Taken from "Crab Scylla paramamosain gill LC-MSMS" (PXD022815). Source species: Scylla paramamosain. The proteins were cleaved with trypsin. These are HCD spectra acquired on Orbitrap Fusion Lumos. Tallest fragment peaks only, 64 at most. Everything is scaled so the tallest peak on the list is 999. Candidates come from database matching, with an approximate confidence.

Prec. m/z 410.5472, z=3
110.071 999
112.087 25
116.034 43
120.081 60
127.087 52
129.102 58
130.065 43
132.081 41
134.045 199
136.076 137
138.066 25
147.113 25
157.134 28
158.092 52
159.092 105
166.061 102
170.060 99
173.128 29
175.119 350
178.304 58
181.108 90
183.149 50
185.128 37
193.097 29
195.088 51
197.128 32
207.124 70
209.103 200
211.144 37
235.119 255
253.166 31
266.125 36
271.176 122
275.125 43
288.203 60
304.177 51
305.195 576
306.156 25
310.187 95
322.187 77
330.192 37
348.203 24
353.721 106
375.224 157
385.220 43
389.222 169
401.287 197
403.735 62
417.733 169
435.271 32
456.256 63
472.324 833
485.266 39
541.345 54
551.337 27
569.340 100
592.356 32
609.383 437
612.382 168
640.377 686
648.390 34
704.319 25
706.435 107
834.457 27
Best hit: IRDAIAHGYVD 99%
Modified residues: none
Monoisotopic mass: 1228.6200 Da
Error: -0.2 ppm
Explained intensity: 38%
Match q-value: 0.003
Measured neutral mass: 1228.620 Da
Cleavage: one end was not made by the enzyme
Fragment annotation: 110.071 -> imm. H | 640.377 -> b6 | 134.045 -> y1 | 417.733 -> b8++ | 389.222 -> b7++ | 612.382 -> a6 | 136.076 -> imm. Y | 569.340 -> b5 | 322.187 -> internal IAH | 456.256 -> b4 | 541.345 -> a5 | 127.087 -> b2-NH3++ | 116.034 -> y1-H2O | 385.220 -> b3 | 266.125 -> internal AHG | 253.166 -> b2-NH3 | 834.457 -> b8 | 112.087 -> imm. R-NH3